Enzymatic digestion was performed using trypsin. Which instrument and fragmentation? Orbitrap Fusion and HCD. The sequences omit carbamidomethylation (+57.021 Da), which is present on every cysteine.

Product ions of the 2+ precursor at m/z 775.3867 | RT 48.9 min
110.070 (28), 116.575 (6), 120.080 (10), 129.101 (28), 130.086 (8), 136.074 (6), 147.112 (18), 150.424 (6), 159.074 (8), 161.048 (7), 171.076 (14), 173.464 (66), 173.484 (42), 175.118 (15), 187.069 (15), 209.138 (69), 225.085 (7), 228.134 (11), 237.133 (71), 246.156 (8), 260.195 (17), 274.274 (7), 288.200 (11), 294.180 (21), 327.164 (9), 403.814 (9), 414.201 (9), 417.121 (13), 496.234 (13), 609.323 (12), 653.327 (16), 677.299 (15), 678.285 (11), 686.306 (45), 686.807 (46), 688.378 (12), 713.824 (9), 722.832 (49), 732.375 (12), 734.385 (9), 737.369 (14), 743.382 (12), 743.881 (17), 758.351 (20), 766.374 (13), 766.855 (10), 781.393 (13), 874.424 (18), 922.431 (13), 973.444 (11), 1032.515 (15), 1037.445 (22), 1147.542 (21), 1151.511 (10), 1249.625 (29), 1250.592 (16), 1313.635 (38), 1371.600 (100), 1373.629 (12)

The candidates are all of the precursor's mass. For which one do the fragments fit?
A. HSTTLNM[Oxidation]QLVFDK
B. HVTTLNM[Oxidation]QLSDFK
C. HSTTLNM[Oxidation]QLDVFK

Candidate B: HVTTLNM[Oxidation]QLSDFK.

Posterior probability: 99%
Peak annotations:
imm H	110.070
imm F	120.080
y(1)-H2O	129.101
y(1)-NH3	130.086
y(1)	147.112
a(2)	209.138
b(2)	237.133
y(2)	294.180
y(4)	496.234
y(5)	609.323
y(6)	737.369
precursor-CH4SO^2	743.382
precursor-CH4SO^2 iso1	743.881
precursor-H2O^2	766.374
precursor-NH3^2	766.855
y(11)-CH4SO	1249.625
y(11)	1313.635